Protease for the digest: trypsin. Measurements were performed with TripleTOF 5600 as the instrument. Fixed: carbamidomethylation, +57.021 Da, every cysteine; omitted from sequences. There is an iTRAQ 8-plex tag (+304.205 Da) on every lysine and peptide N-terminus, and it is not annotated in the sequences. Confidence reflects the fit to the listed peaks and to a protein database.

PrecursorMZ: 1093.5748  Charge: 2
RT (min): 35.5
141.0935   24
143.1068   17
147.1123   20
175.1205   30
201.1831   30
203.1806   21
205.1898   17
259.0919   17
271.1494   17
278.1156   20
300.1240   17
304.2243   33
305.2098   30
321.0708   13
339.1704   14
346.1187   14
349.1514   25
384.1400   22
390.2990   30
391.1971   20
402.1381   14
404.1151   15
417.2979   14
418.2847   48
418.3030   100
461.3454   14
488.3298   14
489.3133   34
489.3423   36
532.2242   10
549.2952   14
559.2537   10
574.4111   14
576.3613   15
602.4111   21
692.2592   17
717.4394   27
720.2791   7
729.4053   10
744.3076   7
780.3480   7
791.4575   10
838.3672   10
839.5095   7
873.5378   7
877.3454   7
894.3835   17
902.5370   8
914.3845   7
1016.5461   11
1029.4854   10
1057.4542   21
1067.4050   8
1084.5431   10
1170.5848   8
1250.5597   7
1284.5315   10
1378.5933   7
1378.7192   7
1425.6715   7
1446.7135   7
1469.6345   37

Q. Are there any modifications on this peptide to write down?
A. No, none to report.

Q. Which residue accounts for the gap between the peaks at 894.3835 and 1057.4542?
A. The residue matching the gap of 163.0707 is tyrosine (Y), residue mass 163.0633.

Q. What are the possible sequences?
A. LALDGQNIYNACCTLR
Conf.: high

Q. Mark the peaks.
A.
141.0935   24 none
143.1068   17 none
147.1123   20 none
175.1205   30 y1
201.1831   30 none
203.1806   21 none
205.1898   17 none
259.0919   17 none
271.1494   17 none
278.1156   20 none
300.1240   17 none
304.2243   33 none
305.2098   30 tag ion
321.0708   13 none
339.1704   14 none
346.1187   14 int NAC
349.1514   25 int YNA
384.1400   22 none
390.2990   30 a1
391.1971   20 int NIY
402.1381   14 none
404.1151   15 none
417.2979   14 none
418.2847   48 none
418.3030   100 b1
461.3454   14 a2
488.3298   14 none
489.3133   34 none
489.3423   36 b2
532.2242   10 none
549.2952   14 none
559.2537   10 none
574.4111   14 none
576.3613   15 none
602.4111   21 b3
692.2592   17 none
717.4394   27 b4
720.2791   7 none
729.4053   10 none
744.3076   7 none
780.3480   7 y6
791.4575   10 none
838.3672   10 none
839.5095   7 none
873.5378   7 none
877.3454   7 none
894.3835   17 y7
902.5370   8 b6
914.3845   7 none
1016.5461   11 none
1029.4854   10 none
1057.4542   21 y8
1067.4050   8 none
1084.5431   10 prec-H2O 2+
1170.5848   8 none
1250.5597   7 none
1284.5315   10 none
1378.5933   7 none
1378.7192   7 none
1425.6715   7 none
1446.7135   7 none
1469.6345   37 y12